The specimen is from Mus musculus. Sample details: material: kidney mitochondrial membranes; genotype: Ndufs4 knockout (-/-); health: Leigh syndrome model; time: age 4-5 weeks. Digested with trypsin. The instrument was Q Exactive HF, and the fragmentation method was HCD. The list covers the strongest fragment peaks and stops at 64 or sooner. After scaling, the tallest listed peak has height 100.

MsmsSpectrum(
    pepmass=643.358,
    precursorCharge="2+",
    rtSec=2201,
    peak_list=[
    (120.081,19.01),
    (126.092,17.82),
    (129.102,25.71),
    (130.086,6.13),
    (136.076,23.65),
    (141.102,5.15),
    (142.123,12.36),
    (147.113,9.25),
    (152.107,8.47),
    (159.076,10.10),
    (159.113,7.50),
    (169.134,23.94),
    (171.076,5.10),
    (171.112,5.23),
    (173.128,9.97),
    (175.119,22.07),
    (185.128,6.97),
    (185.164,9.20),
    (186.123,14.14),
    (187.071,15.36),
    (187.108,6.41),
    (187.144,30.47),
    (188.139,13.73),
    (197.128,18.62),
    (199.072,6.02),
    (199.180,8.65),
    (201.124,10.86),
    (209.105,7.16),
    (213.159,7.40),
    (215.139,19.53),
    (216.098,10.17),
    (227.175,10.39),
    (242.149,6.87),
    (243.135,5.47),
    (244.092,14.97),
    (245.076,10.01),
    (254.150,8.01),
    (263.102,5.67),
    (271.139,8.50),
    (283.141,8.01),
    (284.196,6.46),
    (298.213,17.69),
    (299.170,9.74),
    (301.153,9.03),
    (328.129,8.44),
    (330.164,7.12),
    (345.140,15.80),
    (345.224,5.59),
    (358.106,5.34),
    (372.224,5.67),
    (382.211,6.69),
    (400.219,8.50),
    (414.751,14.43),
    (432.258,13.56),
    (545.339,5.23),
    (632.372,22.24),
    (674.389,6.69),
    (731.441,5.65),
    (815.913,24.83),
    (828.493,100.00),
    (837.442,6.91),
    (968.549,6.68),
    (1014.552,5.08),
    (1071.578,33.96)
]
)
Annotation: y1 at 175.119, y4 at 432.258, y5 at 545.339, y6 at 632.372, y7 at 731.441, y8 at 828.493, y8++ at 414.751, y10 at 1014.552, y11 at 1071.578, b2 at 215.139, b2-H2O at 197.128, b3-H2O at 254.150, a2 at 187.144, int TGG at 216.098, int GGE at 244.092, int TGGE at 345.140
Proposed sequence: LTGGEPVSLGSLR, secure
PTMs: none
Matched intensity: 41%
Cleavages seen: 8 of 12
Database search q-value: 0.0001
Order not shown by the fragments: L1-T2, G4-E5, G10-L12